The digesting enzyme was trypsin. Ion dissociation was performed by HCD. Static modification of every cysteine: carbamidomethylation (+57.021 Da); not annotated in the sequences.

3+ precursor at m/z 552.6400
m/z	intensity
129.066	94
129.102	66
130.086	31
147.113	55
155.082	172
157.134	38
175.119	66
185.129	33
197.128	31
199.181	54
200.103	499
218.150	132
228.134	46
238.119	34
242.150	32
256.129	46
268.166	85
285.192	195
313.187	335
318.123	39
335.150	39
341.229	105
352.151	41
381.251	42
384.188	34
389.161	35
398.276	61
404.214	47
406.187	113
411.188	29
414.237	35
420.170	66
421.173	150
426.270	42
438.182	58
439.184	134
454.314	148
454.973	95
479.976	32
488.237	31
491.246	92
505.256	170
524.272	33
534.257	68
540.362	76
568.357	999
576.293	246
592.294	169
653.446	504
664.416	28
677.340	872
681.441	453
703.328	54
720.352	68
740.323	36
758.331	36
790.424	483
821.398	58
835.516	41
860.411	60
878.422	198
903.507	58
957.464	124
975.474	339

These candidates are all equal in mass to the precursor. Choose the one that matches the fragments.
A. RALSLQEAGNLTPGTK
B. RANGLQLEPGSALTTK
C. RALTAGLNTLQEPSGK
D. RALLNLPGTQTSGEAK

D

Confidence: 99%
What each peak is: 129.102 [y1-H2O], 130.086 [y1-NH3], 147.113 [y1], 218.150 [y2], 238.119 [internal PGT-H2O], 256.129 [internal PGT], 268.166 [internal LPG], 341.229 [b3], 384.188 [internal PGTQ], 404.214 [y4], 454.314 [b4], 488.237 [y10++], 491.246 [y5], 540.362 [a5], 568.357 [b5], 592.294 [y6], 653.446 [a6], 664.416 [b6-NH3], 681.441 [b6], 703.328 [y7-NH3], 720.352 [y7], 821.398 [y8], 835.516 [b8], 860.411 [y9-H2O], 878.422 [y9], 957.464 [y10-H2O], 975.474 [y10]
Probable co-eluting peptide: GAALITAVACR [z=2] - 129.066 [b2], 175.119 [y1], 200.103 [b3], 313.187 [b4], 335.150 [y2], 406.187 [y3], 426.270 [b5], 505.256 [y4], 576.293 [y5], 677.340 [y6], 790.424 [y7], 903.507 [y8]